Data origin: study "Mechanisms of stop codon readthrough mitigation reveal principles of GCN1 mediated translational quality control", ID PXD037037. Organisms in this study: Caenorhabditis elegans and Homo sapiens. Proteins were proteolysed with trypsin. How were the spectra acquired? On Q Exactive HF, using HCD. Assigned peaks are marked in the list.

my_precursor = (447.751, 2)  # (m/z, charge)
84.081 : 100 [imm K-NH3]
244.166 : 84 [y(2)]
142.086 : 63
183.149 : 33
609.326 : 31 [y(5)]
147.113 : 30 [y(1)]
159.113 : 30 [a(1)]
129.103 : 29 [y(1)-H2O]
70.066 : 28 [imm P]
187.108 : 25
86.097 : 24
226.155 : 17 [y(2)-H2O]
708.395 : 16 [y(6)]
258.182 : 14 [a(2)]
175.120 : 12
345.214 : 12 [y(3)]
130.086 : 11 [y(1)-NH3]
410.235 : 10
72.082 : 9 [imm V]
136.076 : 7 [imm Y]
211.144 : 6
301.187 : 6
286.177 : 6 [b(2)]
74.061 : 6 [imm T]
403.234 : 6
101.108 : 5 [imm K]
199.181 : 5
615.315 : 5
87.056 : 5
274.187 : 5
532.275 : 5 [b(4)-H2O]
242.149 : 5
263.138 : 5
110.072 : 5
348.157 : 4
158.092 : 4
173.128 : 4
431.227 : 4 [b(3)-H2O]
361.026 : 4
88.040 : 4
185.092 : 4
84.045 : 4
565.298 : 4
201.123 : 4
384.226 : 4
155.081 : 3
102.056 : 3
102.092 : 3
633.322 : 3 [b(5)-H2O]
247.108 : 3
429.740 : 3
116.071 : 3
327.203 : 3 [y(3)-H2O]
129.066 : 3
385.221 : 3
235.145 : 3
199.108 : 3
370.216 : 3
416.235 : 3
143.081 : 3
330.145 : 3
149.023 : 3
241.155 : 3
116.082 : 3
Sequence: K[+58.0055]VYTTPK (75%)
Observed mass: 893.487 Da